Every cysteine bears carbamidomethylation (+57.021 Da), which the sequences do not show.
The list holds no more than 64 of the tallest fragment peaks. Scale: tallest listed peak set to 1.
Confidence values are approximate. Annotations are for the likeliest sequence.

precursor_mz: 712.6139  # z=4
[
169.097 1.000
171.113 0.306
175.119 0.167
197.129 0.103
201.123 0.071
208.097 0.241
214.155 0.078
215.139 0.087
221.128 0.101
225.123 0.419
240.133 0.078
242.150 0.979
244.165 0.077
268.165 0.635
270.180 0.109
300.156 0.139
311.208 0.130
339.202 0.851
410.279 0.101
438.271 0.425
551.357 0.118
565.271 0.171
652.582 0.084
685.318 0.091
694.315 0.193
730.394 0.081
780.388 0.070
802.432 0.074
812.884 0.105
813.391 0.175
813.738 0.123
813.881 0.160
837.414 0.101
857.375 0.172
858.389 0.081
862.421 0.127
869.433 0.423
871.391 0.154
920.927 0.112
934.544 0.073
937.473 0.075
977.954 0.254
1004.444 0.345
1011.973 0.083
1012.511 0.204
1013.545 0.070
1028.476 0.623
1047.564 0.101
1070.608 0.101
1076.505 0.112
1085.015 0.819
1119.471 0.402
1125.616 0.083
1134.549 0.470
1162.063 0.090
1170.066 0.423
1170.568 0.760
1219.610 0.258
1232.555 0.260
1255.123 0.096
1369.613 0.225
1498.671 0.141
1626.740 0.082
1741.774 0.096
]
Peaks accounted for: 175.119 = y1 +R; 565.271 = y4 +NFE; 694.315 = y5 +E; 857.375 = y6 +Y; 1004.444 = y7 +F; 1119.471 = y8 +D; 1232.555 = y9 +L; 1369.613 = y10 +H; 685.318 = y10++; 1498.671 = y11 +E; 1626.740 = y12 +K; 813.881 = y12++; 1741.774 = y13 +D; 871.391 = y13++; 920.927 = y14++ +V; 977.954 = y15++ +N; 1028.476 = y16++ +T; 1085.015 = y17++ +I; 1134.549 = y18++ +V; 1170.066 = y19++ +A; 780.388 = y19+++; 1219.610 = y20++ +V; 1255.123 = y21++ +A; 869.433 = y22+++ +P; 242.150 = b2 +LQ; 339.202 = b3 +P; 1076.505 = y17-NH3++; 225.123 = b2-NH3; 214.155 = a2; 311.208 = a3; 169.097 = int PA; 171.113 = int AV; 197.129 = int IT-H2O; 215.139 = int IT; 268.165 = int PAV; 270.180 = int VAV; 438.271 = int PAVAV; 551.357 = int PAVAVI; 1170.568 = y19++ isotope
Possible sequences:
  LQPAVAVITNVDKEHLDFYENFER: 0.99
Formula: C129H195N33O40
Precursor mass error: +0.9 ppm
Cleavages seen: 20 of 23
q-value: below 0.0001
Source protein: UDP-N-acetylmuramate--L-alanine ligase (murC, O67373)
Location: 172-195
Precursor neutral mass: 2846.426 Da

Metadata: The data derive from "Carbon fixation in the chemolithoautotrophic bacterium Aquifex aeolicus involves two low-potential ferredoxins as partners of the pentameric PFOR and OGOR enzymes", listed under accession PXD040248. The sample comes from Aquifex aeolicus. Experimental condition: strain: VF5; material: cells; medium: SME mineral medium with thiosulfate under H2/CO2; time: late exponential phase; extract: total protein extract (5% SDS), S-Trap digestion. The peptides result from digestion with trypsin. The peptide ions were fragmented by HCD; the mass spectrometer was Q Exactive.